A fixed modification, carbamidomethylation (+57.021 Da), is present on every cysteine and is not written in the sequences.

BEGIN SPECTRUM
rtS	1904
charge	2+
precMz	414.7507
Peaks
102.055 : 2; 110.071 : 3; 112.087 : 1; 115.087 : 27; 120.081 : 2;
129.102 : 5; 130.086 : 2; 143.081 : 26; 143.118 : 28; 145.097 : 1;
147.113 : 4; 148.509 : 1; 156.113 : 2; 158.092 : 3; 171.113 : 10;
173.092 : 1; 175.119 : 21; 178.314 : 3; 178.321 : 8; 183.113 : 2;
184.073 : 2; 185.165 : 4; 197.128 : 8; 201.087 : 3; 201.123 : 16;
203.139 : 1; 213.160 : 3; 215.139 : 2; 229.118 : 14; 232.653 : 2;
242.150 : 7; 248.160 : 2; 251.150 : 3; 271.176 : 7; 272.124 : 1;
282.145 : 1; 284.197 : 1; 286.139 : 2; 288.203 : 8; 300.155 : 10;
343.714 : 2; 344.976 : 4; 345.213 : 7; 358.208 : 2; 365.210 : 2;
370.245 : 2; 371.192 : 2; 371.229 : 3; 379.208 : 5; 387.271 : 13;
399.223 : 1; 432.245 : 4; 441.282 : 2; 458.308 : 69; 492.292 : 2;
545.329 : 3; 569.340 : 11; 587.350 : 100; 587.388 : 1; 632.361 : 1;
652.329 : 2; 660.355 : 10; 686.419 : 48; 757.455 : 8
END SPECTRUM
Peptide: AAVEAVLR
ID confidence: very strong, 99%
Modifications: none
Elemental formula: C36H65N11O11
Error: +0.4 ppm
Backbone bonds with an ion: 7 of 7
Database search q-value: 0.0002
Observed mass: 827.487 Da
Annotated peaks:
y5 587.350
y4 458.308
y6 686.419
int AV-CO 143.118
a2 115.087
b2 143.081
y1 175.119
int VE-CO 201.123
int VE 229.118
y3 387.271
y5-H2O 569.340
int AVE 300.155
int AV 171.113
y7 757.455
y2 288.203
b3 242.150
y2-NH3 271.176
int VL-CO 185.165
y1-NH3 158.092
int EA 201.087
int VL 213.160
immonium E 102.055
y6++ 343.714
y4-NH3 441.282
b4 371.192
y3-NH3 370.245
int VEAV 399.223
int AVL 284.197
immonium R-NH3 112.087
int EA-CO 173.092
int AVE-H2O 282.145

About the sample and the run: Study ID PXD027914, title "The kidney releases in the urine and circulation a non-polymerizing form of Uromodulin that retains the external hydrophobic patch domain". Experimental condition: organism: Homo sapiens; method: Orbitrap Fusion Lumos, trypsin digest, EThcD. Digestion of the proteins employed trypsin. Frag. method: HCD.